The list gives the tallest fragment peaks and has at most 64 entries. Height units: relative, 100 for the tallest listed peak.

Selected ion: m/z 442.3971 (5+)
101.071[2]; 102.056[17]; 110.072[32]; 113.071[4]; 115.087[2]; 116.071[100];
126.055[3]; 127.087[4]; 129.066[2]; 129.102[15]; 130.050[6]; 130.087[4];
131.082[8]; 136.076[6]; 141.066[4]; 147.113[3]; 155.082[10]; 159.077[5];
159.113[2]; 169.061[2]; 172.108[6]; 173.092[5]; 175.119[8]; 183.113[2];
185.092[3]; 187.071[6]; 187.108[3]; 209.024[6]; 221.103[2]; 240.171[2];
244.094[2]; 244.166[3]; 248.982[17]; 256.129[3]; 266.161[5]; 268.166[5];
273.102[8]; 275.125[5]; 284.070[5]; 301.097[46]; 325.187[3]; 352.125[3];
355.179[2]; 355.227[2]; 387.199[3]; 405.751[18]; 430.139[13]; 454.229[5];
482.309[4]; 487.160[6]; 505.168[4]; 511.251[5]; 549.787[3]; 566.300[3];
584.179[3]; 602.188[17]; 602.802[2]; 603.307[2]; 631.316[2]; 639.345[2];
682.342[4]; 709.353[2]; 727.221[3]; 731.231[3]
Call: M[Oxidation]H[Oxidation]EGDEGPGHHHKPGLGEGTP
Match confidence: uncertain, 40%
Alternatives: anything else (uncertain, 60%)
Peak identities: imm. E (102.056), imm. H (110.072), y1 (116.071), int GP-28 (127.087), int GT-28 (131.082), int GT-18 (141.066), int GP (155.082), int GT (159.077), int EG-18 (169.061), int EG (187.071), int GEG (244.094), y3-18 (256.129), int HK (266.161), int PGL (268.166), a2 (273.102), int HH (275.125), b2 (301.097), int PGLG (325.187), b3 (430.139), int PGLGE (454.229), b4 (487.160), int PGLGEG (511.251), b5-18 (584.179), b5 (602.188), y8-18 (709.353), b6 (731.231)

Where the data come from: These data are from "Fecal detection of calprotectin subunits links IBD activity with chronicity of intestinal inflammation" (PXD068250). Species of origin: Homo sapiens. The proteins were cleaved with trypsin. The spectra come from Orbitrap Eclipse, and fragmentation was by HCD.